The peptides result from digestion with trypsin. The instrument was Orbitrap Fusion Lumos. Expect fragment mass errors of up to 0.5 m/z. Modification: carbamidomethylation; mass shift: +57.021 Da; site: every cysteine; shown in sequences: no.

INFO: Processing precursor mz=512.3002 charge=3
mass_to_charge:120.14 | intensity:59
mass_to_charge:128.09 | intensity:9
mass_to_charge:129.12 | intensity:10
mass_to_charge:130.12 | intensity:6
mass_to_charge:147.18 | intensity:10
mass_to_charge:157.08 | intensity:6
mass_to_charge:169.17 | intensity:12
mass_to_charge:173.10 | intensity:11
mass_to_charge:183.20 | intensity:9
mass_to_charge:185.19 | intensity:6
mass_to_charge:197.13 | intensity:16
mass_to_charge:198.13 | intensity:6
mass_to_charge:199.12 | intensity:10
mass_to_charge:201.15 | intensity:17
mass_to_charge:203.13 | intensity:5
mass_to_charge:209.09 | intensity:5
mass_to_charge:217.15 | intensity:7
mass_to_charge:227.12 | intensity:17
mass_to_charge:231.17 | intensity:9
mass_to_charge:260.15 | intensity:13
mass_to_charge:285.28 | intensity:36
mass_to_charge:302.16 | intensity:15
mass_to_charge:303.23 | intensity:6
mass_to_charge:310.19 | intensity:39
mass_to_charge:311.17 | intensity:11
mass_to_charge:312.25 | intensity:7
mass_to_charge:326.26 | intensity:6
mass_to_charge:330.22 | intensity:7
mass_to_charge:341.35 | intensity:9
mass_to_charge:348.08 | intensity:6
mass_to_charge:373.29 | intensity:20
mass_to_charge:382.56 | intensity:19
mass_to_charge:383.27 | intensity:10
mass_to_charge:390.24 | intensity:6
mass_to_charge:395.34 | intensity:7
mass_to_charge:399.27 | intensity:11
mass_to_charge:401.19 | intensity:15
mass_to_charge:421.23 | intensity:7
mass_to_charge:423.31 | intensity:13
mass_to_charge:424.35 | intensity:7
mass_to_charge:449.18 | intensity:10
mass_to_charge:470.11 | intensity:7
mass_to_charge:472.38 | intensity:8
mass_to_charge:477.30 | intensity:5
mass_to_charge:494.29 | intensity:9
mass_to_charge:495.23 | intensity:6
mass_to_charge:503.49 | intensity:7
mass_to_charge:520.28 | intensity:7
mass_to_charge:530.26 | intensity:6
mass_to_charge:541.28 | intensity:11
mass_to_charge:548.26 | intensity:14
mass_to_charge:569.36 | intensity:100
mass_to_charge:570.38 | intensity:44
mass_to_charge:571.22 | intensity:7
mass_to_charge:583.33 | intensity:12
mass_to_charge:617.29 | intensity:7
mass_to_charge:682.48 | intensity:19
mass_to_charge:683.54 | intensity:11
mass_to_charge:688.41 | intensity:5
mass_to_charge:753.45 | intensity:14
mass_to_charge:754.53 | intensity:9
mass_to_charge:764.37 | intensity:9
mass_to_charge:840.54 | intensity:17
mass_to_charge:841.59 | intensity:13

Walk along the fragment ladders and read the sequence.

In neutral form, the 3+ precursor at m/z 512.3002 has a mass of 1533.879 Da.

y ladder from the C-terminus, baseline water + proton = 19.018:
y1 147.18: +128.16 = K/Q
y2 260.15: +112.97 = L/I
y3 373.29: +113.14 = L/I
y4 472.38: +99.09 = V
y5 569.36: +96.98 = P
y6 682.48: +113.12 = L/I
y7 753.45: +70.97 = A
y8 840.54: +87.09 = S
Whole peptide (MH+) minus the last y ion: 694.35 = unidentified residues

The b ladder begins at 1.007 (a proton) and is read from the N-terminus:
b2 201.15: +200.14 = possibly A + E, or L/I + S, or T + V
b3 330.22: +129.07 = E
b4 401.19: +70.97 = A
b5 548.26: +147.07 = F

Between the cleavages of b 548.26 and y 840.54, by the precursor mass: 147.09 = F

These singly charged ions give only part of the sequence: <200.14>EAFFSALPVLL(K/Q). Read L as L or I.

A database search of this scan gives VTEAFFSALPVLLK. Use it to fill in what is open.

200.14 Da is VT, whose residues add up to 200.116.
The peptide's calculated mass is 1533.881 Da.

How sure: confident, 99%
Assignments:
569.36,y5
120.14,imm F
570.38,y5 13C
285.28,y5^2+
373.29,y3
682.48,y6
201.15,b2
840.54,y8
401.19,b4
302.16,a3
753.45,y7
548.26,b5
260.15,y2
173.10,a2
147.18,y1
129.12,y1-H2O
764.37,b7-H2O
494.29,y9^2+
754.53,y7 13C
472.38,y4
520.28,a5
330.22,b3
530.26,b5-H2O